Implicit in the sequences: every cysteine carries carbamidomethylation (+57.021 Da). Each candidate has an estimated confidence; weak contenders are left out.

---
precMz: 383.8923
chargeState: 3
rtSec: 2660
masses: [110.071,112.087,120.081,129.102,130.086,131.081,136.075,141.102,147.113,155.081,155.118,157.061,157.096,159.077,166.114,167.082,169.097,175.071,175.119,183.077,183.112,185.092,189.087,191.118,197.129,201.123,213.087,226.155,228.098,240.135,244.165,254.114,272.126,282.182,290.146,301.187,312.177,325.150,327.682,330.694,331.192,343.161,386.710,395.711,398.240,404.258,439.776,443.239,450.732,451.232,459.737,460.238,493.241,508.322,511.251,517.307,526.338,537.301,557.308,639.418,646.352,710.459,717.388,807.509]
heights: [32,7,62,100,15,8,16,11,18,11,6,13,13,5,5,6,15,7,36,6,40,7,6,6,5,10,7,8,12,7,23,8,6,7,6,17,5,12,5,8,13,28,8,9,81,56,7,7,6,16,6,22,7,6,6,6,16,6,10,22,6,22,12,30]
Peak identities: y1 at 147.113 | y2 at 244.165 | y3 at 301.187 | y4 at 398.240 | y5 at 526.338 | y6 at 639.418 | y7 at 710.459 | y8 at 807.509 | y8++ at 404.258 | y9++ at 439.776 | b2 at 185.092 | b3 at 272.126 | b4 at 343.161 | b6 at 511.251 | y1-H2O at 129.102 | y1-NH3 at 130.086 | y2-H2O at 226.155 | b2-H2O at 167.082 | b3-H2O at 254.114 | b4-H2O at 325.150 | b6-H2O at 493.241 | a2 at 157.096 | int. APA at 240.135 | int. PAL at 282.182
Peptide: PSSAPALKPGPK
P(correct): 99%
Not ruled out: -
Mods: none
Monoisotopic mass: 1148.6554 Da
Cleavages seen: 10 of 11
From protein: Microtubule-associated protein 4 (Map4, P27546)
Protein positions: 764-775
Organism: Mus musculus

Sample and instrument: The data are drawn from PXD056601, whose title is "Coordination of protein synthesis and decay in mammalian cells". The analysed material came from Mus musculus. Digest: trypsin. Acquired on Orbitrap Exploris 480 with HCD.